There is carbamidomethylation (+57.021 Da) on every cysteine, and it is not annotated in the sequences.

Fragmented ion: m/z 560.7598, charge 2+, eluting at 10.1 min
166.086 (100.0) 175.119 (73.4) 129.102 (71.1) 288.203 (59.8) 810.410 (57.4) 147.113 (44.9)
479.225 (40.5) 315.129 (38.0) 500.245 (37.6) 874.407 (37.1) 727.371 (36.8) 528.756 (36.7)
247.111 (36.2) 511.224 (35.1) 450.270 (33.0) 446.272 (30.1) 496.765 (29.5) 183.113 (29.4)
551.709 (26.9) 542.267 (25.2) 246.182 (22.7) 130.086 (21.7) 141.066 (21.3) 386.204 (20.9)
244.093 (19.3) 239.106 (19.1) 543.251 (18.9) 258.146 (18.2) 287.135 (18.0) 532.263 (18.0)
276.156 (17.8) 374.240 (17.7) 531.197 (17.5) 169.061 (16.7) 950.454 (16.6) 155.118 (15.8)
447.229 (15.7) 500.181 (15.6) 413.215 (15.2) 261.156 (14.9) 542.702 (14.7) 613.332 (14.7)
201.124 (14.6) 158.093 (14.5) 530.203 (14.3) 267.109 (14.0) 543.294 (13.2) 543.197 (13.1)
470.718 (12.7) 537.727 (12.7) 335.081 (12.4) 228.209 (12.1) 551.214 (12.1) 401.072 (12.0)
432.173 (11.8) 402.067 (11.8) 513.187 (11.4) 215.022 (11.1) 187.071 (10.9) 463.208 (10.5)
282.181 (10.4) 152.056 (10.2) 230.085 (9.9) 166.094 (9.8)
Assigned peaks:
ion	m/z
y1+	147.11
y2+	276.16
y3+	413.22
y4+	500.25
y5+	613.33
y6+	727.37
y7+	874.41
y8++	511.22
b2+	247.11
y1-H2O+	129.10
y1-NH3+	130.09
y2-H2O+	258.15
y7-CH4SO+	810.41
y8-CH4SO++	479.23
b2-CH4SO+	183.11
Call: VM[Oxidation]M[Oxidation]NLSHEK
Confidence: secure, 99%
Theoretical neutral mass: 1119.5053 Da; Share of listed intensity explained: 33%; Cleavages seen: 8 of 8; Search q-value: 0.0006; From protein: Tyrosine-protein kinase BTK (BTK, Q06187); Organism: Homo sapiens

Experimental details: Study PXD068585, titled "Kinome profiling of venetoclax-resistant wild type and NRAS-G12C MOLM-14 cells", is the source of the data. The sample comes from Homo sapiens. The study asks how acute myeloid leukemia cells become resistant to venetoclax and gilteritinib, with RAS pathway stimulation as the suspected cause. Kinome profiling by multiplexed kinase inhibitor bead enrichment compared MOLM-14 cells with wild type or G12C-mutant NRAS, either treatment-naive or venetoclax resistant. Experimental condition: strain: MOLM-14; material: cells; genotype: NRAS G12C; extract: multiplexed kinase inhibitor bead enrichment. Proteins were subjected to digestion with trypsin. Peptides were fragmented with HCD and the spectra were recorded on Q Exactive HF.